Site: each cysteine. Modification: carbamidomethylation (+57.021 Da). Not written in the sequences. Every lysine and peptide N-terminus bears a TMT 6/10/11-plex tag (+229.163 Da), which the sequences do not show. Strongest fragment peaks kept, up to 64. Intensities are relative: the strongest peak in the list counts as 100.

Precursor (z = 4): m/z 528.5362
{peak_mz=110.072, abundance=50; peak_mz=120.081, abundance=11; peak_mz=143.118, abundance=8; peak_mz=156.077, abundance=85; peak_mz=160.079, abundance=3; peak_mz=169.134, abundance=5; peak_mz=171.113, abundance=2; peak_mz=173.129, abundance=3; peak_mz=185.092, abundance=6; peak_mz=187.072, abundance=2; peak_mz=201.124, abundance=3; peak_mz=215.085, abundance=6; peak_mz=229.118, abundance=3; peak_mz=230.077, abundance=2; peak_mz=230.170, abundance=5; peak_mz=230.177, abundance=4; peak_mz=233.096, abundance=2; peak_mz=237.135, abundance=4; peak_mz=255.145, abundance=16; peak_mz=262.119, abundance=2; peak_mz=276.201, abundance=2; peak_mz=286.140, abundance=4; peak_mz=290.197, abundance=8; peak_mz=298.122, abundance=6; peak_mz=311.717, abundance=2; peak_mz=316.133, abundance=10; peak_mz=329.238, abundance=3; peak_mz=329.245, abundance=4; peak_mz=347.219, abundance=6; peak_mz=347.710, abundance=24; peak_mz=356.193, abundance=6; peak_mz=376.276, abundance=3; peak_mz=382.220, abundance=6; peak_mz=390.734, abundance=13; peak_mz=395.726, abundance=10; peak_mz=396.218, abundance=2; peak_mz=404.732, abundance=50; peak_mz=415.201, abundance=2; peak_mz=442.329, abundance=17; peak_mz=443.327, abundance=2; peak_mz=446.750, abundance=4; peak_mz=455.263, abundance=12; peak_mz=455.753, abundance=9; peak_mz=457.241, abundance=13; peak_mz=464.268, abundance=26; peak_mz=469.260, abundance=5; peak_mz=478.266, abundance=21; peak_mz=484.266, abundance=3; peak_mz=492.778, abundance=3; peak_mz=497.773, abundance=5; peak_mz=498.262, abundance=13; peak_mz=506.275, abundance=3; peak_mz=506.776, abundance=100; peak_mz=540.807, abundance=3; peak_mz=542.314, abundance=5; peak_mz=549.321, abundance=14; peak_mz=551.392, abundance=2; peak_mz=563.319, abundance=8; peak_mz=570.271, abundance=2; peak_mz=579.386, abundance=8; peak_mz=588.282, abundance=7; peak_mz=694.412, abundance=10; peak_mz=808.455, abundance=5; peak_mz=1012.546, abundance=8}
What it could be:
* VIHDNFGIVEGLMTTVH: 99%
PTMs: only the fixed ones
Precursor error: +3.4 ppm
Cleavages seen: 13 of 16
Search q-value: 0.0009
Specificity: one end was not made by the enzyme
Order taken from the database: V9-L12
Assignments:
m/z 110.072: H immonium
m/z 120.081: F immonium
m/z 143.118: internal GI-CO
m/z 156.077: y1
m/z 171.113: internal GI
m/z 173.129: internal TV-CO
m/z 187.072: internal EG
m/z 201.124: internal TV
m/z 215.085: internal MT-H2O
m/z 229.118: internal VE
m/z 230.077: internal DN
m/z 230.170: whole tag
m/z 233.096: internal MT
m/z 237.135: y2-H2O
m/z 255.145: y2
m/z 262.119: internal NF
m/z 286.140: internal VEG
m/z 290.197: b3²⁺
m/z 329.238: b1
m/z 347.710: b4²⁺
m/z 356.193: y3
m/z 395.726: b5-H2O²⁺
m/z 396.218: b5-NH3²⁺
m/z 404.732: b5²⁺
m/z 442.329: b2
m/z 457.241: y4
m/z 469.260: b6-H2O²⁺
m/z 478.266: b6²⁺
m/z 497.773: b7-H2O²⁺
m/z 498.262: b7-NH3²⁺
m/z 506.776: b7²⁺
m/z 551.392: a3
m/z 563.319: b8²⁺
m/z 570.271: y5-H2O
m/z 579.386: b3
m/z 588.282: y5
m/z 694.412: b4
m/z 808.455: b5
m/z 1012.546: b7

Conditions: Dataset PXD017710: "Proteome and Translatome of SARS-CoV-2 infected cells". The specimen is from Homo sapiens. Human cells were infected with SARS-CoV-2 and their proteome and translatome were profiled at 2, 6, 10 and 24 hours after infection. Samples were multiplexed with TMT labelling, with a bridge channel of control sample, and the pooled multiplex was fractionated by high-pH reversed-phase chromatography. Sample conditions: run type: fraction series; material: cells; fraction: 5. Protein digestion was performed with trypsin. Instrument = Q Exactive HF; fragmentation = HCD.